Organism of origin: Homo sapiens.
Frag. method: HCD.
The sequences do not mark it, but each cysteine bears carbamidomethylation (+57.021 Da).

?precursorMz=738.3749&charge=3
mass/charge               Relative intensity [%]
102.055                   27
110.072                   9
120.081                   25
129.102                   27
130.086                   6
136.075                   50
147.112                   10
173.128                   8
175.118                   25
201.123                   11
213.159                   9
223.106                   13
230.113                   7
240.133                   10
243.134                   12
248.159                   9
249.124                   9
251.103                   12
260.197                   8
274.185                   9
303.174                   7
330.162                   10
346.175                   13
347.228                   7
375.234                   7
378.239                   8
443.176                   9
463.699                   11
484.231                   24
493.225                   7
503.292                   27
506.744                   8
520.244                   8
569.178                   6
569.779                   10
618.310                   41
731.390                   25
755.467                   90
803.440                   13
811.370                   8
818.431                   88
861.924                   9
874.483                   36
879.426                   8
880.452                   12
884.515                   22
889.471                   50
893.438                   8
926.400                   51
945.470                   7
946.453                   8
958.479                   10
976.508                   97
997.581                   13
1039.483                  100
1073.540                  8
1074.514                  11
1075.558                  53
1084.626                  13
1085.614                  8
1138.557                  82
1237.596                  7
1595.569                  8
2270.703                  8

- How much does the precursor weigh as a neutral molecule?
  Applying (m/z − 1.00728) × 3 yields 2212.103 Da.

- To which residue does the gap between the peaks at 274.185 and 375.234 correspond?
  That is a gap of 101.049, so it matches threonine (T) (residue mass 101.048).

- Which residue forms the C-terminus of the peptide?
  Arginine (R)

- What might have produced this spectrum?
  1. AQFHPTEDLVVSASLDQTVR (confidence 90%)

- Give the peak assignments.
  175.118 (y1), 274.185 (y2), 375.234 (y3), 503.292 (y4), 618.310 (y5), 731.390 (y6), 818.431 (y7), 889.471 (y8), 976.508 (y9), 1075.558 (y10), 484.231 (b4), 811.370 (b7), 926.400 (b8), 463.699 (b8^2+), 1039.483 (b9), 520.244 (b9^2+), 1138.557 (b10), 569.779 (b10^2+), 958.479 (y9-18), 173.128 (internal SL-28), 201.123 (internal SL), 213.159 (internal LV), 230.113 (internal QT), 443.176 (internal PTED), 102.055 (E immonium), 110.072 (H immonium), 120.081 (F immonium)

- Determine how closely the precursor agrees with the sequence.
  We calculate m/z 738.3781, so the error is -4.3 ppm.

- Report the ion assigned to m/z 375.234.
  The ion at m/z 375.234 is y3, corresponding to the last 3 residues (TVR), charge 1+.

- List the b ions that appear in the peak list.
  b4, b7, b8, b9 and b10.

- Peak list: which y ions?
  y1, y2, y3, y4, y5, y6, y7, y8, y9 and y10.